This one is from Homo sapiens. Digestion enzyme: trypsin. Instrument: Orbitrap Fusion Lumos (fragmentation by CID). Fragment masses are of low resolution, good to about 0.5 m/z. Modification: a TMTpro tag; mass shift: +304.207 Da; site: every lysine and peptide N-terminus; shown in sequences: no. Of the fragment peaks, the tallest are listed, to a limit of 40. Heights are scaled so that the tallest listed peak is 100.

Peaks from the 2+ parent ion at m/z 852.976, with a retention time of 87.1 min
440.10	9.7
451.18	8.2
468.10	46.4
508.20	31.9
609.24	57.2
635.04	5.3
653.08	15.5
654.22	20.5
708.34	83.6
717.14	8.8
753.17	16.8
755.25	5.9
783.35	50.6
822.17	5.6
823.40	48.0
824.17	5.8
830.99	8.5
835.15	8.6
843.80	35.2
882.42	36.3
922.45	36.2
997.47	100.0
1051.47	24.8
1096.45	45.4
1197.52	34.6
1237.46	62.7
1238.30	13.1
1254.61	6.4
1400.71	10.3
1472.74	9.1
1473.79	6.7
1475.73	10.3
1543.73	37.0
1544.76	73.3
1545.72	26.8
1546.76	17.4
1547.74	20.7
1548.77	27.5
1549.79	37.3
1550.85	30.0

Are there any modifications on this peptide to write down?
The answer is no.

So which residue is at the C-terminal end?
Lysine, written K.

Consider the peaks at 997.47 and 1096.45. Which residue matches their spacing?
The distance between the peaks is 98.98, which fits the residue mass of valine (V), 99.07.

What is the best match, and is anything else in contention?
YWEVDVTGK
Assignment confidence: confident
Lower-ranked matches: none found

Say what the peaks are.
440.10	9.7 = a1
451.18	8.2 = y1
468.10	46.4 = b1
508.20	31.9 = y2
609.24	57.2 = y3
635.04	5.3 = ?
653.08	15.5 = ?
654.22	20.5 = b2
708.34	83.6 = y4
717.14	8.8 = ?
753.17	16.8 = ?
755.25	5.9 = a3
783.35	50.6 = b3
822.17	5.6 = ?
823.40	48.0 = y5
824.17	5.8 = ?
830.99	8.5 = ?
835.15	8.6 = ?
843.80	35.2 = precursor-H2O++
882.42	36.3 = b4
922.45	36.2 = y6
997.47	100.0 = b5
1051.47	24.8 = y7
1096.45	45.4 = b6
1197.52	34.6 = b7
1237.46	62.7 = y8
1238.30	13.1 = y8 isotope
1254.61	6.4 = b8
1400.71	10.3 = ?
1472.74	9.1 = ?
1473.79	6.7 = ?
1475.73	10.3 = ?
1543.73	37.0 = ?
1544.76	73.3 = ?
1545.72	26.8 = ?
1546.76	17.4 = ?
1547.74	20.7 = ?
1548.77	27.5 = ?
1549.79	37.3 = ?
1550.85	30.0 = ?

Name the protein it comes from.
E3 ubiquitin-protein ligase TRIM21 (TRIM21, P19474), residues 343 to 351.